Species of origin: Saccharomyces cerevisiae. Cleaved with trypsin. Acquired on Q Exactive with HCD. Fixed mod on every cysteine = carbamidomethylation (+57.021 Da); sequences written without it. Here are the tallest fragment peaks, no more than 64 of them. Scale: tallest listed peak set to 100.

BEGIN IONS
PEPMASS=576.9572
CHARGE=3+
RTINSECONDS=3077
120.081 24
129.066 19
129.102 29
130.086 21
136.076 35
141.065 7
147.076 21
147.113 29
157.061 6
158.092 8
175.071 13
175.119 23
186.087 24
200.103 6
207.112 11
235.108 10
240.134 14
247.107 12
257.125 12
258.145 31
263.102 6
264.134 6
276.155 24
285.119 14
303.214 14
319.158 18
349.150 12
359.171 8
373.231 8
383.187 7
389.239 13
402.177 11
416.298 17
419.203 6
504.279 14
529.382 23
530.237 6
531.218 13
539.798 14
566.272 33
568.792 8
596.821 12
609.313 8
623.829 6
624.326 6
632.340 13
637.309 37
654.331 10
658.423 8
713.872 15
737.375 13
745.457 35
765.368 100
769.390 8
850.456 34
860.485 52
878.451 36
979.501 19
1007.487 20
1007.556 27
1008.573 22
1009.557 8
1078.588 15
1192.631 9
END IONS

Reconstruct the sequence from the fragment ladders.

Neutral precursor mass: 1727.850 Da, from m/z 576.9572 at charge 3+.

The y-ion series, read from the C-terminus, with a start of 19.018 (water plus a proton):
y1 175.119: +156.101 = R
y2 303.214: +128.095 = K
y3 416.298: +113.084 = L/I
y4 529.382: +113.084 = L/I
y5 658.423: +129.041 = E
y6 745.457: +87.034 = S
y7 860.485: +115.028 = D
y8 1007.556: +147.071 = F
y9 1078.588: +71.032 = A
y10 1192.631: +114.043 = N
What is left from the last y ion to MH+: 536.23 = a gap, not read here

Together the steps give <536.23>NAFDSELLKR, with each open stretch written as its mass. I and L are not distinguished.

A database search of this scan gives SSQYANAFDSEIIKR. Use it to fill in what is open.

SSQYA accounts for the 536.23 gap (calc. 536.223).
Its calculated mass is 1727.848 Da, and the precursor gives 1727.850.

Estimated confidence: 99%
Matched peaks: immonium F = 120.081, immonium Y = 136.076, a2 = 147.076, b2-H2O = 157.061, y1-NH3 = 158.092, b2 = 175.071, y1 = 175.119, internal-ANA = 257.125, b3-H2O = 285.119, y2 = 303.214, internal-YAN = 349.150, y6 2+ = 373.231, y3 = 416.298, y8 2+ = 504.279, y4 = 529.382, y9 2+ = 539.798, y10 2+ = 596.821, y11-NH3 2+ = 623.829, y11-NH3 2+ 13C = 624.326, y11 2+ = 632.340, y5 = 658.423, y12 2+ = 713.872, y6 = 745.457, y13-NH3 2+ = 769.390, y7 = 860.485, y8 = 1007.556, y9 = 1078.588, y10 = 1192.631